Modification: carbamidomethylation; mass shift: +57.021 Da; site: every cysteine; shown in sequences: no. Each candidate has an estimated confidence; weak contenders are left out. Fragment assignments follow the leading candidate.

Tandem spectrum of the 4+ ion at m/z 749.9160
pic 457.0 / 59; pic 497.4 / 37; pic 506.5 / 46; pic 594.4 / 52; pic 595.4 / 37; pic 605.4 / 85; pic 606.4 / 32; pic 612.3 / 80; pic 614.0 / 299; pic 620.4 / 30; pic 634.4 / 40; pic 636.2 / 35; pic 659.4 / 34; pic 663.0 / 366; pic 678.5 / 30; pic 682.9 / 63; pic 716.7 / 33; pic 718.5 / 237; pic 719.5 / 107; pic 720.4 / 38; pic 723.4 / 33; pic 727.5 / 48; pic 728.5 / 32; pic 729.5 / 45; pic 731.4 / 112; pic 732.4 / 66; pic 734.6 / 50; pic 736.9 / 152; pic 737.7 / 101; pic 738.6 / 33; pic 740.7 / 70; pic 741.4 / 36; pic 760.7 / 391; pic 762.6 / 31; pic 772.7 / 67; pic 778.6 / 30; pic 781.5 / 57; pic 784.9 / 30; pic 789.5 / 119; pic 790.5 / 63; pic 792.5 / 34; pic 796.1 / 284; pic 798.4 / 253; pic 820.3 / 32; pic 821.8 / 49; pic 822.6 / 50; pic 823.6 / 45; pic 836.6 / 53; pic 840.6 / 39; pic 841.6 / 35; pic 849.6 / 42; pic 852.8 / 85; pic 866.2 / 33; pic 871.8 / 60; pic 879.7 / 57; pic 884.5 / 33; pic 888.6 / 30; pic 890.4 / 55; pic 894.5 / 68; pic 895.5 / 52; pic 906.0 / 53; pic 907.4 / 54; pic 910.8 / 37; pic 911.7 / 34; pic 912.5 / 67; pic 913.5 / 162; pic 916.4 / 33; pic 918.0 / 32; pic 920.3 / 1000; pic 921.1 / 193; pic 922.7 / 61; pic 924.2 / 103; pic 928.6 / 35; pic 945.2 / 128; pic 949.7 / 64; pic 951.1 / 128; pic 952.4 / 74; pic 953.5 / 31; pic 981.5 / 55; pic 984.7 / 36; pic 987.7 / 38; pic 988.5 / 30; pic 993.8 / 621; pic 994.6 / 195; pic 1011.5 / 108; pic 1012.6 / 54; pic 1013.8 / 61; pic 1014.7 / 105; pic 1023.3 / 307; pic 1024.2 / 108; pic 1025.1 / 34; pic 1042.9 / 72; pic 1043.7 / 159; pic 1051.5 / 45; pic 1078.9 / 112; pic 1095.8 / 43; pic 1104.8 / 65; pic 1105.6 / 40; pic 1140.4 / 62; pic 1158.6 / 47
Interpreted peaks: 605.4 y5; 606.4 y5 13C; 612.3 b6; 614.0 y18+++; 663.0 y19+++; 718.5 y6; 719.5 y6 13C; 736.9 y14++; 789.5 y7; 790.5 y7 13C; 796.1 y23+++; 798.4 b16++; 852.8 y25+++; 912.5 b9; 920.3 y18++; 924.2 y27+++; 993.8 y19++; 1011.5 b10; 1012.6 b10 13C; 1023.3 b21++ or y9; 1078.9 y21++; 1158.6 b11
Best hit: LNTIAVTQAVFPVVAAVHAAAYAIDETLK - very strong, 99%
PTMs: none | Elemental formula: C138H222N34O40 | Calculated mass: 2995.6383 Da | Intensity explained: 49% | Cleavages seen: 12 of 28 | Observed mass: 2995.635 Da

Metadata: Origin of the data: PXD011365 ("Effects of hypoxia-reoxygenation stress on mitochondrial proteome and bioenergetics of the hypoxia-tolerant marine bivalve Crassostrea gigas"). Organism(s): Magallana gigas. Conditions of this sample: material: gill mitochondria; extract: phosphoprotein-enriched mitochondrial proteins. Proteolysis was carried out with trypsin. Low-resolution MS/MS; allow 0.5 m/z on fragment masses.